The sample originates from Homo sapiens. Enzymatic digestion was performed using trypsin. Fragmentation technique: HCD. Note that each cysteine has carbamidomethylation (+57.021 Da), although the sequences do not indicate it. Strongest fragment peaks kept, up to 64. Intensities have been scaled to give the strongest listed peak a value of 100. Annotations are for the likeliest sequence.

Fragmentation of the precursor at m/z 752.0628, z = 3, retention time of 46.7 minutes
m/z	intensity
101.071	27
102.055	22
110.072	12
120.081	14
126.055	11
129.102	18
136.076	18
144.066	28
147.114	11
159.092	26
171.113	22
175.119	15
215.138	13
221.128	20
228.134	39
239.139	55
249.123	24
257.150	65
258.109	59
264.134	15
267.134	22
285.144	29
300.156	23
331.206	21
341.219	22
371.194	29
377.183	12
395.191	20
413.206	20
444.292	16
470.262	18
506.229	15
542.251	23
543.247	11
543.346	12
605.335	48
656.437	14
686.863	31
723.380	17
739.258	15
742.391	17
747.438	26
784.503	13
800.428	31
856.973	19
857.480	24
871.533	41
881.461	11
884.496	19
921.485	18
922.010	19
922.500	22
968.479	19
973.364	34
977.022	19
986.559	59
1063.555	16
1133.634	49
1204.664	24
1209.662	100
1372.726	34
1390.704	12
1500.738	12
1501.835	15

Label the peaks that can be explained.
147.114 = y1 +K, 747.438 = y6, 884.496 = y7 +H, 1209.662 = y10 +PVE, 605.335 = y10(2+), 1372.726 = y11 +Y, 686.863 = y11(2+), 800.428 = y13(2+) +VQ, 856.973 = y14(2+) +L, 921.485 = y15(2+) +E, 285.144 = b2 +[Acetyl]-EL, 413.206 = b3 +Q, 542.251 = b4 +E, 129.102 = y1-18, 742.391 = y12-17(2+), 977.022 = y16-17(2+), 267.134 = b2-18, 395.191 = b3-18, 144.066 = a1, 257.150 = a2, 341.219 = internal LVQ, 371.194 = internal LQE, 470.262 = internal QELV, 101.071 = imm(Q), 102.055 = imm(E), 110.072 = imm(H), 120.081 = imm(F), 136.076 = imm(Y), 857.480 = y14(2+)+i

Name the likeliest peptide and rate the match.
[Acetyl]-ELQELVQYPVEHPDKFLK [firm, 99%]

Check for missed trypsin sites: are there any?
After K15; 1 in total.

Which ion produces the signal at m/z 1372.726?
The ion y11 gives the peak at m/z 1372.726; it corresponds to the last 11 residues (YPVEHPDKFLK), charge 1+.

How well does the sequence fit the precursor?
The calculated m/z comes out at 752.0633, for an error of -0.7 ppm.

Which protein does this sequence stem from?
Transitional endoplasmic reticulum ATPase (VCP, P55072), residues 488 to 505.